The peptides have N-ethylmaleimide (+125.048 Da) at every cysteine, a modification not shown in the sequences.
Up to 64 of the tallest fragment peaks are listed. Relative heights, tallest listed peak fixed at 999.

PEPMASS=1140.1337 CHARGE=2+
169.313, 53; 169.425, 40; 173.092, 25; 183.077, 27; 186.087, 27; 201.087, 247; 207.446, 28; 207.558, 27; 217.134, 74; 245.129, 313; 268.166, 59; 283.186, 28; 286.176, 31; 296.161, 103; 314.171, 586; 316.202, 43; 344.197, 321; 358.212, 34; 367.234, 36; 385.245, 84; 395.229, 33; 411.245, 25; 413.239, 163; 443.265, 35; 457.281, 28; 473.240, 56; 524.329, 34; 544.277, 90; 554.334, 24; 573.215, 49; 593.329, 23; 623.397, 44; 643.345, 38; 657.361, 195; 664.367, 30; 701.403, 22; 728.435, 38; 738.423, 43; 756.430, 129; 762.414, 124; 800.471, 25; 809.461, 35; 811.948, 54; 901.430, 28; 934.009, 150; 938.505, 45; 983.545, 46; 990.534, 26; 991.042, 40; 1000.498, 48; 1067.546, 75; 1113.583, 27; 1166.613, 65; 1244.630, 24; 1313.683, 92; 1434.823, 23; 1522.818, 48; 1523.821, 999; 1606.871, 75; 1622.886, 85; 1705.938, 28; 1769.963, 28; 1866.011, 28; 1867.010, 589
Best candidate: EAIVPFVPIFVEEADVIQGAK[+8.0142]
Probability correct: 0.90
Mods: a heavy SILAC label on K21; Monoisotopic mass: 2278.2340 Da; Error: +8.3 ppm; Explained intensity: 84%; Cleavages seen: 16 of 20; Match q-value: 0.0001; Protein's organism: Drosophila melanogaster; Measured neutral mass: 2278.253 Da
Matched peaks: y3 +GAK[+8.0142] (283.19), y4 +Q (411.25), y5 +I (524.33), y6 +V (623.40), y7 +D (738.42), y8 +A (809.46), y9 +E (938.51), y10 +E (1067.55), y11 +V (1166.61), y12 +F (1313.68), y14 +PI (1523.82), y14^2 (762.41), y15 +V (1622.89), y15^2 (811.95), y16 +F (1769.96), y17 +P (1867.01), y17^2 (934.01), y18^2 +V (983.55), b2 +EA (201.09), b3 +I (314.17), b4 +V (413.24), b6 +PF (657.36), b7 +V (756.43), b2-H2O (183.08), b3-H2O (296.16), b4-H2O (395.23), a2 (173.09), a3 (286.18), a4 (385.25), a7 (728.44), internal QG (186.09), internal PF-CO (217.13), internal PF (245.13), internal VPF (344.20), internal PIF (358.21), internal VPFV (443.27), internal IVPF (457.28), internal PFVPI (554.33), internal PFVPIF (701.40)

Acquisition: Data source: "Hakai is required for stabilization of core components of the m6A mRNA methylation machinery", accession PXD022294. In terms of species, the sample is from Drosophila melanogaster. Recorded for this sample: strain: S2R+; material: cells; silac mix: Hakai knockdown (heavy) vs lacZ control knockdown (light), forward. Proteins were cut into peptides with trypsin. For these measurements the instrument was Q Exactive Plus and fragmentation was done by HCD.